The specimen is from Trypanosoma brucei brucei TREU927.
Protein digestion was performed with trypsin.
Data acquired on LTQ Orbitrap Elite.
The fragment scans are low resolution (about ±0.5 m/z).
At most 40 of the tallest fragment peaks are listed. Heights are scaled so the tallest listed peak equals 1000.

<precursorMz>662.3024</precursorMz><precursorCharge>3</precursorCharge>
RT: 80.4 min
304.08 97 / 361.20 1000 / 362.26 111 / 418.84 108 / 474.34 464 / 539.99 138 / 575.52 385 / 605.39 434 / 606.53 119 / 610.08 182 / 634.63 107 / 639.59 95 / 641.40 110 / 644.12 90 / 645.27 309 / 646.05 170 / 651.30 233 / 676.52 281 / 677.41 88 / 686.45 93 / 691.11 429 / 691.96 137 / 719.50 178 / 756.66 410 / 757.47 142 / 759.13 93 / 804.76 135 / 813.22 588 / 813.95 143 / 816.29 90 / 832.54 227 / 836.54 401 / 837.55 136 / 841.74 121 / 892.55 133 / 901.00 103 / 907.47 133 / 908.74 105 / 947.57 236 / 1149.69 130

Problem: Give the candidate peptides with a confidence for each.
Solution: QFQTDVIDMAC[Carbamidomethyl]AMLGER (0.99)

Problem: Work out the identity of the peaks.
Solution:
* 304.08 = y2
* 361.20 = y3
* 362.26 = y3 iso1
* 418.84 = y7++
* 474.34 = y4
* 539.99 = b9++
* 575.52 = b10++
* 605.39 = y5
* 606.53 = y5 iso1
* 676.52 = y6
* 677.41 = y6 iso1
* 691.11 = b12++
* 719.50 = b6
* 756.66 = b13++
* 813.22 = b14++
* 832.54 = b7
* 836.54 = y7
* 837.55 = y7 iso1
* 841.74 = b15++
* 907.47 = y8
* 947.57 = b8
* 1149.69 = b10